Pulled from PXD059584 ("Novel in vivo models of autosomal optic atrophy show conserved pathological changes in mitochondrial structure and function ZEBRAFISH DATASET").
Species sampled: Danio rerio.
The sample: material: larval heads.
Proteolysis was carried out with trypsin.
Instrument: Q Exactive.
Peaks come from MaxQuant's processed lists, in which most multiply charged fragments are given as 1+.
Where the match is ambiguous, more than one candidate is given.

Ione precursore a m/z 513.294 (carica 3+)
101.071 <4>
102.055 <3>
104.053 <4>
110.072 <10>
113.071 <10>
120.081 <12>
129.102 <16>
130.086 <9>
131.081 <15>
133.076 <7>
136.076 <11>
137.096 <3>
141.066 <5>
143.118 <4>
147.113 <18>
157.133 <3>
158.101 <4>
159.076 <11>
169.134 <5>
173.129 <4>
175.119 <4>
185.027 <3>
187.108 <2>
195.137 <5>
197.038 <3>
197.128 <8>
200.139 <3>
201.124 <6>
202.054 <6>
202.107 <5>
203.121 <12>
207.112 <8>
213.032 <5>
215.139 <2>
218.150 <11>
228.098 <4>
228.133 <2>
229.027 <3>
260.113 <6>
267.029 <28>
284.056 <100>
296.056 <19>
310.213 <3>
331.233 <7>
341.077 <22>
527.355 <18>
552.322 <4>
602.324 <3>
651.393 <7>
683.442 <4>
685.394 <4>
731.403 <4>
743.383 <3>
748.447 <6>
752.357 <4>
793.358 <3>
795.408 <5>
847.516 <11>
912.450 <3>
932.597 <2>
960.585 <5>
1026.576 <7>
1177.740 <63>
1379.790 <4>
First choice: GTSDPRQIGVPVIAK
Certainty: 0.99
Other contenders: none close
Elemental formula: C67H116N20O21
Theoretical neutral mass: 1536.8624 Da
Backbone bonds with an ion: 8 of 14
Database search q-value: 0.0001
Protein: Titin isoform X1 (ttn.1, A0AC58GHJ4)
Peak assignments: 1177.740 is y11+, 527.355 is y5+, 147.113 is y1+, 129.102 is y1-H2O+, 131.081 is a2+, 218.150 is y2+, 159.076 is b2+, 130.086 is y1-NH3+, 651.393 is internal PRQIGV, 331.233 is y3+, 201.124 is y2-NH3+, 141.066 is b2-H2O+, 101.071 is imm. Q, 228.098 is b3-H2O+, 552.322 is internal PRQIG, 683.442 is y7+, 1379.790 is y13+, 200.139 is y2-H2O+, 310.213 is internal PVI, 912.450 is b9+